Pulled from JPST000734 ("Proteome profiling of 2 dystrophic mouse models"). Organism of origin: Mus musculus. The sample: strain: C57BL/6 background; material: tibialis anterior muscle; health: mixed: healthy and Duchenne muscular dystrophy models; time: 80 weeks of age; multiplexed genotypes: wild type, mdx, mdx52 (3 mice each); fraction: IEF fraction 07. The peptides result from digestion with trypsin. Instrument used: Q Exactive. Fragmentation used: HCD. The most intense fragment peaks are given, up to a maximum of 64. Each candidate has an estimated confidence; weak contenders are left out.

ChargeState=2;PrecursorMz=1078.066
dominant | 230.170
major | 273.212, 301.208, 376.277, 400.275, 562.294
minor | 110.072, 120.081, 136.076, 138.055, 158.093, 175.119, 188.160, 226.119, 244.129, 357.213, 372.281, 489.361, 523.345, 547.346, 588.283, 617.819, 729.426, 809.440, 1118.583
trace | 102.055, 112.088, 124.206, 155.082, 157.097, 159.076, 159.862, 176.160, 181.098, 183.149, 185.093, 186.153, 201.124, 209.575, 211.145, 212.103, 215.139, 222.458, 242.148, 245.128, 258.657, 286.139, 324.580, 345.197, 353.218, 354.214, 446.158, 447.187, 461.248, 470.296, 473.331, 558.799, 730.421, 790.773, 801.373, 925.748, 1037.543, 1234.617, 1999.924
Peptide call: [TMT6plex]-AVFFDLDNTLIDTAGASR - probable, 90%
Mods: a TMT 6/10/11-plex tag on the N-terminus
Formula: C93[13C]4H152N23[15N]O31
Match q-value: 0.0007
Stretches of unproven order: F4-D5, L6-D7, N8-D12, A14-S17
Peak identities:
112.088  imm R-NH3
120.081  imm F
158.093  y1-NH3
159.076  int. AS
175.119  y1
215.139  int. TL
230.170  intact tag
245.128  y2-NH3
273.212  a1
301.208  b1
372.281  a2
400.275  b2
461.248  y5
547.346  b3
562.294  y6
809.440  b5
1037.543  b7
1118.583  y11